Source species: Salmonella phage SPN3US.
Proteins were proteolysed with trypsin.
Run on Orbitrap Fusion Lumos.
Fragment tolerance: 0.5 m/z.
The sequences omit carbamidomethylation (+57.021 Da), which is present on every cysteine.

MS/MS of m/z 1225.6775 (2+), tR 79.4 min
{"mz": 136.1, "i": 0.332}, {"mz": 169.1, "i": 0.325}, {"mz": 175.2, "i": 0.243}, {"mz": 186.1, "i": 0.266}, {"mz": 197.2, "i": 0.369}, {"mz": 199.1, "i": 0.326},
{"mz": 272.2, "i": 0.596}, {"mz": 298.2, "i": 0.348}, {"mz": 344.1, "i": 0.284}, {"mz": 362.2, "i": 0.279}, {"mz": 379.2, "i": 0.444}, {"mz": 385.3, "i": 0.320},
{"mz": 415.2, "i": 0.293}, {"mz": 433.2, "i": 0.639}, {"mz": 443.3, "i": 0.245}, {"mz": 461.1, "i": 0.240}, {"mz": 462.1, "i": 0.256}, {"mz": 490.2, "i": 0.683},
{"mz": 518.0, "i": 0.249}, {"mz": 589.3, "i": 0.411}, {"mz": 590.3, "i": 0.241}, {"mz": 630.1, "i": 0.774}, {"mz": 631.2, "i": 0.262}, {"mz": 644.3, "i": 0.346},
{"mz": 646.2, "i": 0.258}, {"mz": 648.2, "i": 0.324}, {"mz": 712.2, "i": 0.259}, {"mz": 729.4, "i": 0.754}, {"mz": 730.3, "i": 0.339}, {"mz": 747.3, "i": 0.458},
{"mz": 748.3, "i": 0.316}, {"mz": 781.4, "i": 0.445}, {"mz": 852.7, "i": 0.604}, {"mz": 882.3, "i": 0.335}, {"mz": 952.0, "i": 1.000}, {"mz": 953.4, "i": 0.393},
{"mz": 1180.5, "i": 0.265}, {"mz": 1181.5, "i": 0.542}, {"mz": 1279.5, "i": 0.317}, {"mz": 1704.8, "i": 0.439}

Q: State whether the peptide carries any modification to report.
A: The answer is no.

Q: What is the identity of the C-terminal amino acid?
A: R (arginine).

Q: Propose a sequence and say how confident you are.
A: VPTYQGTPITLVNLATHTSALPR, very strong, 99%

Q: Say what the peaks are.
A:
136.1  imm(Y)
169.1  a2+
175.2  y1+
197.2  b2+
272.2  y2+
298.2  b3+
385.3  y3+
433.2  a4+
443.3  b4-H2O+
461.1  b4+
589.3  b5+
644.3  y6+
646.2  b6+
729.4  b7-H2O+
730.3  b7-H2O+ isotope
747.3  b7+
781.4  y7+
852.7  y16++
882.3  y8+
953.4  y9+
1180.5  y11+
1279.5  y12+

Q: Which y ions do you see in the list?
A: y1, y2, y3, y6, y7, y8, y9, y11, y12 and y16.